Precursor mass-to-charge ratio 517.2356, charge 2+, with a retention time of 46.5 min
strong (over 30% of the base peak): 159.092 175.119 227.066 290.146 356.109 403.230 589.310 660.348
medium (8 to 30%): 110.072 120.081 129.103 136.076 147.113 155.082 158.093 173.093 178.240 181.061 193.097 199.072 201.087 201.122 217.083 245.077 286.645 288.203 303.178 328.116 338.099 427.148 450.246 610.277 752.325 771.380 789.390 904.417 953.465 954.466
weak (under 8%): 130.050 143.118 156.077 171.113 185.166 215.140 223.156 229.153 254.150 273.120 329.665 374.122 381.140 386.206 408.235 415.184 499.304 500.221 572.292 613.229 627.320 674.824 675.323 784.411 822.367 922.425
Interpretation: EDEAWLDR
Confidence in the match: 99%
Mods: none
Calculated mass: 1032.4512 Da
Precursor neutral mass: 1032.457 Da
Residues whose order the peaks leave open: none
Fragment assignments:
ion	m/z
y1-17	158.093
immonium W	159.092
y1	175.119
a2	217.083
b2-18	227.066
b2	245.077
y2-17	273.120
y4-17(2+)	286.645
y2	290.146
b3-18	356.109
b3	374.122
y3-17	386.206
y3	403.230
b4-18	427.148
y4	589.310
b5-18	613.229
y5	660.348
y6-18	771.380
y6	789.390
y7	904.417
Looks chimeric with: EAAGEHPFVC(cam)FGAR (3+, m/z 516.57): b2 201.087, y3 303.178, y4 450.246, y5 610.277, y8 953.465

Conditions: The sample was prepared from Moorella thermoacetica ATCC 39073. Proteins were cut into peptides with trypsin. Instrument: Orbitrap Fusion Lumos, HCD.